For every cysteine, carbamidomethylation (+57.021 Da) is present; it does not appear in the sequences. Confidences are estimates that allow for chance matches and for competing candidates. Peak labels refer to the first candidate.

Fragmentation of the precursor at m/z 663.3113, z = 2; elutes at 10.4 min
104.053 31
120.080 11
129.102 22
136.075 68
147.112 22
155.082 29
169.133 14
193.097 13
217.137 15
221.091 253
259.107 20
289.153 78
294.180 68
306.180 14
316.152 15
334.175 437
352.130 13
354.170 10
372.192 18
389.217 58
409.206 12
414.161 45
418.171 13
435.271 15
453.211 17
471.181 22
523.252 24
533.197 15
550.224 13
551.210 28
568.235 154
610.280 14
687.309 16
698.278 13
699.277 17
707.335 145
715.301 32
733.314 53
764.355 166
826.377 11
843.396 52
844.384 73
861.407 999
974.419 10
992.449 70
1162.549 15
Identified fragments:
m/z 147.112: y1 +K
m/z 294.180: y2 +F
m/z 409.206: y3 +D
m/z 523.252: y4 +N
m/z 610.280: y5 +S
m/z 707.335: y6 +P
m/z 354.170: y6²⁺
m/z 764.355: y7 +G
m/z 861.407: y8 +P
m/z 992.449: y9 +M
m/z 1162.549: y11 +GL
m/z 221.091: b2 +YG
m/z 334.175: b3 +L
m/z 129.102: y1-H2O
m/z 843.396: y8-H2O
m/z 844.384: y8-NH3
m/z 193.097: a2
m/z 306.180: a3
m/z 155.082: internal PG
m/z 414.161: internal PSND
m/z 453.211: internal PGPSN
m/z 568.235: internal PGPSND
m/z 104.053: Imm-M
m/z 120.080: Imm-F
m/z 136.075: Imm-Y
Peptide: YGLMPGPSNDFK 99%
Modifications: none | Explained intensity: 85% | Cleavages seen: 11 of 11 | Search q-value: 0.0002 | Precursor neutral mass: 1324.608 Da | Order taken from the database: none

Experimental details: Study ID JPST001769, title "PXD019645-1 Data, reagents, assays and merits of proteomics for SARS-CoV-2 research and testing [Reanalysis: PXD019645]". Digest: trypsin. The mass spectrometer was Orbitrap Fusion Lumos.